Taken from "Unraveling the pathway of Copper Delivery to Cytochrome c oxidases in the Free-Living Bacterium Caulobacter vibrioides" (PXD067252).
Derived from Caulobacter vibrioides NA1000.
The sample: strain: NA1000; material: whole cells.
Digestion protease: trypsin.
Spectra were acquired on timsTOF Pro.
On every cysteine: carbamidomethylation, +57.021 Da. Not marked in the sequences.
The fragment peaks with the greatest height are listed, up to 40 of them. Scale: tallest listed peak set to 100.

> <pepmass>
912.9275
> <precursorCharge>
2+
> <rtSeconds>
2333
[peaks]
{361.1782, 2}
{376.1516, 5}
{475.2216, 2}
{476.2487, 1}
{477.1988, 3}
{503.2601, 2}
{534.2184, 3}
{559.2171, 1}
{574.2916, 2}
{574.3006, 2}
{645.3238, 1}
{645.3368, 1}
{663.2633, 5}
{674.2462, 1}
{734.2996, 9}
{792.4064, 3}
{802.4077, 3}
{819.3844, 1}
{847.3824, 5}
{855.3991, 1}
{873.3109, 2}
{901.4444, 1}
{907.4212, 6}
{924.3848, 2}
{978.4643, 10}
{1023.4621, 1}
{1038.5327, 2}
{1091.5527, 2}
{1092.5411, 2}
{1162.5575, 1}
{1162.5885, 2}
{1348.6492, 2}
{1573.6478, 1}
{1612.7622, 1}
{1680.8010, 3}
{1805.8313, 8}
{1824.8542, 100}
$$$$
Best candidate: DPYTGEAIADFAVNDAR (confidence 0.99)
Mods: none; Matched intensity: 33%; Backbone bonds with an ion: 14 of 16; Protein match: N-succinylglutamate 5-semialdehyde dehydrogenase 1 (astD1, Q9AAL5); Organism: Caulobacter vibrioides; Neutral mass: 1823.840 Da; Stretches of unproven order: D15-R17
Annotation: 361.1782 y3 | 376.1516 b3 | 475.2216 y4 | 477.1988 b4 | 534.2184 b5 | 574.2916 y5 | 645.3368 y6 | 663.2633 b6 | 734.2996 b7 | 792.4064 y7 | 819.3844 a8 | 847.3824 b8 | 855.3991 y16^2 | 907.4212 y8 | 978.4643 y9 | 1091.5527 y10 | 1162.5885 y11 | 1348.6492 y13 | 1612.7622 y15